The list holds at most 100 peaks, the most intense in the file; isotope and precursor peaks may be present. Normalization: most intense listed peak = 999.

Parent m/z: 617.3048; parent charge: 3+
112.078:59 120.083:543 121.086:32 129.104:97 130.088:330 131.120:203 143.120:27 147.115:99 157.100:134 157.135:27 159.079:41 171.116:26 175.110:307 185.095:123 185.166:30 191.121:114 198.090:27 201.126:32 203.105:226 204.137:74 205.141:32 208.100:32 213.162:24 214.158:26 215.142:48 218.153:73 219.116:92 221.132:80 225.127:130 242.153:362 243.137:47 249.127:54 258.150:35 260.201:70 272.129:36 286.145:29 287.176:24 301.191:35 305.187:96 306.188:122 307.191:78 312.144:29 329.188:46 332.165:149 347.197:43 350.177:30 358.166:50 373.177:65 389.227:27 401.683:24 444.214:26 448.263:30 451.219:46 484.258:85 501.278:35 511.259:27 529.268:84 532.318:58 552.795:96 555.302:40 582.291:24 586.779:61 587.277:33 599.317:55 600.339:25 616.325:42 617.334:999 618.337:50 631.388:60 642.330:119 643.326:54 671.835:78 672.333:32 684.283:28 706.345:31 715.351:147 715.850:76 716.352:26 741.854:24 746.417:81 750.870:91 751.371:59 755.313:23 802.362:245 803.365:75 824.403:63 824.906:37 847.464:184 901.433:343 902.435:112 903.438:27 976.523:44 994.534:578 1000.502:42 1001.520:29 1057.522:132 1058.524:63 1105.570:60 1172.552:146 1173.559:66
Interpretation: TTFASGLDGVVC[Carbamidomethyl]SAHEAK, confident, 99%
Modified residues: carbamidomethylation on C12; Chemical formula: C78H124N22O28S; Theoretical neutral mass: 1848.8676 Da; Error: +13.5 ppm; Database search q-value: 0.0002; Source protein: Orotidine 5'-phosphate decarboxylase (pyrF, A0A1D2LDZ6); Residues: 147-164; Organism: Brochothrix thermosphacta; Neutral mass: 1848.893 Da
What each peak is: 120.083 [imm(F)], 121.086 [imm(F)+i], 129.104 [y1-H2O], 130.088 [y1-NH3], 143.120 [internal-GL-CO], 147.115 [y1], 157.100 [internal-GV], 159.079 [internal-AS], 171.116 [internal-GL], 175.110 [a2], 185.095 [b2-H2O], 191.121 [internal-FA-CO], 201.126 [y2-NH3], 203.105 [b2], 218.153 [y2], 219.116 [internal-FA], 221.132 [internal-TF-CO], 249.127 [internal-TF], 258.150 [internal-SGL], 272.129 [internal-DGV], 286.145 [internal-GLD], 329.188 [y3-H2O], 332.165 [b3-H2O], 347.197 [y3], 350.177 [b3], 373.177 [internal-SGLD], 401.683 [y7(2+)], 451.219 [y8(2+)], 484.258 [y4], 529.268 [y10(2+)], 555.302 [y5], 586.779 [y11(2+)], 587.277 [y11(2+)+i], 642.330 [y6], 643.326 [y12(2+)], 671.835 [y13(2+)], 672.333 [y13(2+)+i], 706.345 [y14-H2O(2+)], 715.351 [y14(2+)], 715.850 [y14(2+)+i], 716.352 [y14(2+)+2i], 750.870 [y15(2+)], 751.371 [y15(2+)+i], 802.362 [y7], 803.365 [y7+i], 824.403 [y16(2+)], 824.906 [y16(2+)+i], 901.433 [y8], 902.435 [y8+i], 903.438 [y8+2i], 1000.502 [y9], 1057.522 [y10], 1058.524 [y10+i], 1172.552 [y11], 1173.559 [y11+i]

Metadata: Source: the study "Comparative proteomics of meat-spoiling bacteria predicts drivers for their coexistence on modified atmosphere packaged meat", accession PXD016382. Sample conditions: material: bacterial cells; medium: meat simulation medium; time: exponential growth phase. The peptides come from proteins digested with trypsin. These are HCD spectra acquired on Q Exactive HF-X.